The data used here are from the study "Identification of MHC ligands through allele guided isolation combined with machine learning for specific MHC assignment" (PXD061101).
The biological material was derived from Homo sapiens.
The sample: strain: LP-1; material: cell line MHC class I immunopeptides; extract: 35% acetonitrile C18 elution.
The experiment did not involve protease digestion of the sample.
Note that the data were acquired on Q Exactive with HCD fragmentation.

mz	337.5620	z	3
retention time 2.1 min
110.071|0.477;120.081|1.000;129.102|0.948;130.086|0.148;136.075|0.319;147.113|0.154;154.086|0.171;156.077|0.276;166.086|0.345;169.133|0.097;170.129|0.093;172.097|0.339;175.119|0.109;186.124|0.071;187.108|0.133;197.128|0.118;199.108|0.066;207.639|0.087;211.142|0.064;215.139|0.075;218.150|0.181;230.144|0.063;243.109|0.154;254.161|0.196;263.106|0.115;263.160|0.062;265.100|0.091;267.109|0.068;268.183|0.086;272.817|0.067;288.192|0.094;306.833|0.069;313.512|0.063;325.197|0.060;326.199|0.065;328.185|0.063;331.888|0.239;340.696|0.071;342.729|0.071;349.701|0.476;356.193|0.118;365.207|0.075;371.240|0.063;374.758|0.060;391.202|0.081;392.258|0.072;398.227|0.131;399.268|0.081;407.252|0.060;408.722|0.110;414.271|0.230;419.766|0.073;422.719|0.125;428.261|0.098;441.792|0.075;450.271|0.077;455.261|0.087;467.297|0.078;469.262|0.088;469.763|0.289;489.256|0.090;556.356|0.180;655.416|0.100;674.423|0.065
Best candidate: KVKIQPVAK [high]
Mods: none
Mass error: -0.6 ppm
Explained intensity: 23%
Cleavages seen: 6 of 8
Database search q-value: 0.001
Protein match: Enhancer of mRNA-decapping protein 4 (EDC4, Q6P2E9)
Protein positions: 117-125
Organism: Homo sapiens
Observed mass: 1009.664 Da
Order not fixed by the main ion series: I4-Q5, P6-V7
Peak labels:
y1-H2O	129.102
precursor-NH3+++	331.888
y4	414.271
y2	218.150
y1	147.113
y1-NH3	130.086
y6	655.416
y4++	207.639
y8++	441.792
y7++	392.258
b2-NH3	211.142